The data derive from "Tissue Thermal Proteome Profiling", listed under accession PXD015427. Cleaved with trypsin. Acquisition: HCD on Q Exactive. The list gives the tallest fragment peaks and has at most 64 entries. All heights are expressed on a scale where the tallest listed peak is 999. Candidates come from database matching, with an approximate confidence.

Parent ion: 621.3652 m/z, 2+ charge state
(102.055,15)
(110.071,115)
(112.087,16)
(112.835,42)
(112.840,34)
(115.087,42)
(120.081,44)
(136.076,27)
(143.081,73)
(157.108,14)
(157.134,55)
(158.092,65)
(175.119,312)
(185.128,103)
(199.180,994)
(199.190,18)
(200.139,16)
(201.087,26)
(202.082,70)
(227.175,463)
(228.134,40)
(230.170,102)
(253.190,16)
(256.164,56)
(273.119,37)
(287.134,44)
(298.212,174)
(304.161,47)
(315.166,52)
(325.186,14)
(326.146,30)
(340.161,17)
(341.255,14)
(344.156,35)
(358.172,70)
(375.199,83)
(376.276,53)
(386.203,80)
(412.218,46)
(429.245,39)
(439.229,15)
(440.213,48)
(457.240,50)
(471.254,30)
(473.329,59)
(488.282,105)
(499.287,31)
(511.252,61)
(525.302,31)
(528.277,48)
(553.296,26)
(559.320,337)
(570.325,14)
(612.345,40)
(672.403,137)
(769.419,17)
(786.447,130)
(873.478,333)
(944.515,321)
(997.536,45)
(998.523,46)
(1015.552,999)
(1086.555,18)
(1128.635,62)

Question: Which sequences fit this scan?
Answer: IIAASNIALAER [very high, 99%]

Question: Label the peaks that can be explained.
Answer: y1 175.119 | y2 304.161 | y3 375.199 | y4 488.282 | y5 559.320 | y6 672.403 | y7 786.447 | y8 873.478 | y9 944.515 | y10 1015.552 | y11 1128.635 | b2 227.175 | b3 298.212 | b6 570.325 | y1-H2O 157.108 | y1-NH3 158.092 | y2-NH3 287.134 | y3-NH3 358.172 | y4-NH3 471.254 | y7-NH3 769.419 | y10-H2O 997.536 | y10-NH3 998.523 | b6-NH3 553.296 | a2 199.180 | int AA-CO 115.087 | int AA 143.081 | int IA-CO 157.134 | int IA 185.128 | int NI-CO 200.139 | int AE 201.087 | int SN 202.082 | int NI 228.134 | int IAA 256.164 | int ASN 273.119 | int SNI 315.166 | int AASN 344.156 | int ASNI 386.203 | imm(E) 102.055 | imm(R-NH3) 112.087

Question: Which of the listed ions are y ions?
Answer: y1, y2, y3, y4, y5, y6, y7, y8, y9, y10 and y11.

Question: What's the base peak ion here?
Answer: mz=1015.552; ion=y10; description=the last 10 residues (AASNIALAER), charge 1+

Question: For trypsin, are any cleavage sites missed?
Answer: None.

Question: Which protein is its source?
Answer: Inositol monophosphatase 1 (Impa1, P97697), residues 250 to 261.